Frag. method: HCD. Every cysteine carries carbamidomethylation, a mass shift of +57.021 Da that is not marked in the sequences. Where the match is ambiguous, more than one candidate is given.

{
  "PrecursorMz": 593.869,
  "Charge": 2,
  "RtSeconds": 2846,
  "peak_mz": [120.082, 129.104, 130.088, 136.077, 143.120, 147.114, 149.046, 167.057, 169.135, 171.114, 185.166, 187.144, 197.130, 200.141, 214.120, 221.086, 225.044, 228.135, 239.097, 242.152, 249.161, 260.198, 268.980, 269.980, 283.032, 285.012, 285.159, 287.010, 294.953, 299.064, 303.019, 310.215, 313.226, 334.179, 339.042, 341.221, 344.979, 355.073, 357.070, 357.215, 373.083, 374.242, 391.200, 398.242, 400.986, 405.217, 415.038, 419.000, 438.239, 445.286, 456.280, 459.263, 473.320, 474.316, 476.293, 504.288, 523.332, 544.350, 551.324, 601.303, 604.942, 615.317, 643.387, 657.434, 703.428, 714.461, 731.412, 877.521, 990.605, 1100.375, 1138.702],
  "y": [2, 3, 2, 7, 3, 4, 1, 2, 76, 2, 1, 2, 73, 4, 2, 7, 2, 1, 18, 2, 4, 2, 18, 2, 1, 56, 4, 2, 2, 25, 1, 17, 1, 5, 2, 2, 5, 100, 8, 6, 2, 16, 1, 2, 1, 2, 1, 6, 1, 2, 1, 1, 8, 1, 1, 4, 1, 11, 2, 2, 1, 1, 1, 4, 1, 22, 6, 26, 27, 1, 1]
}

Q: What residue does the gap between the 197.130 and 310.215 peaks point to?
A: Observed 113.085, residue mass 113.084, matched to leucine or isoleucine (L/I).

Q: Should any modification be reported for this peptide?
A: None to report.

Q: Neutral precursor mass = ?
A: A neutral mass of 1185.723 Da follows from (m/z − 1.00728) × 2.

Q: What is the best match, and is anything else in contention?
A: PVIYGIAVNIK
Confidence: 99%
Next best: nothing close

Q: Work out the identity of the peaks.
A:
y(1)-H2O: 129.104
y(1)-NH3: 130.088
immonium Y: 136.077
GI-CO internal: 143.120
y(1): 147.114
a(2): 169.135
GI internal: 171.114
b(2): 197.130
NI-CO internal: 200.141
VN internal: 214.120
NI internal: 228.135
GIA internal: 242.152
y(2): 260.198
AVN internal: 285.159
b(3): 310.215
IYG internal: 334.179
GIAV internal: 341.221
y(3)-NH3: 357.215
y(3): 374.242
IAVN internal: 398.242
YGIA internal: 405.217
y(4)-NH3: 456.280
y(5): 544.350
b(6): 643.387
y(6): 657.434
y(7): 714.461
y(8): 877.521
y(9): 990.605